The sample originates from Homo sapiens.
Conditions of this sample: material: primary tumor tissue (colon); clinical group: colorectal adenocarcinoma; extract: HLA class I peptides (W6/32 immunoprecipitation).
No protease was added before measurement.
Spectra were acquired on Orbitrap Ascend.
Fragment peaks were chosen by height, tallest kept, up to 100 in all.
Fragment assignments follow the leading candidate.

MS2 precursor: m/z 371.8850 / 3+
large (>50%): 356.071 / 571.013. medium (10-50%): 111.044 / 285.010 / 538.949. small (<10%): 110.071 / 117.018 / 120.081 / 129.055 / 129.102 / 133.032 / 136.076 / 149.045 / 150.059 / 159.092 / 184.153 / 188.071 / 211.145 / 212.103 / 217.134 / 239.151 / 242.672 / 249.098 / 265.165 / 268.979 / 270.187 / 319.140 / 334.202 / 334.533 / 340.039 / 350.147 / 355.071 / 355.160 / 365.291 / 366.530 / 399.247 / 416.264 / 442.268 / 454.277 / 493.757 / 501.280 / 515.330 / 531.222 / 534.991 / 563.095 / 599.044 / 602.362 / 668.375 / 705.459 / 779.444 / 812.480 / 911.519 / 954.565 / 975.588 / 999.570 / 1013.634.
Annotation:
imm. H: 110.07
y1+: 150.06
b6+: 705.46
Ranked matches: {"HRALKVMKM": 0.90}
Modifications: none
Elemental formula: C48H88N16O10S2
Monoisotopic mass: 1112.6311 Da
Precursor error: +1.9 ppm
Explained intensity: 3%
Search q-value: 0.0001
Species: Homo sapiens
Order not fixed by the main ion series: H1-V6, M7-K8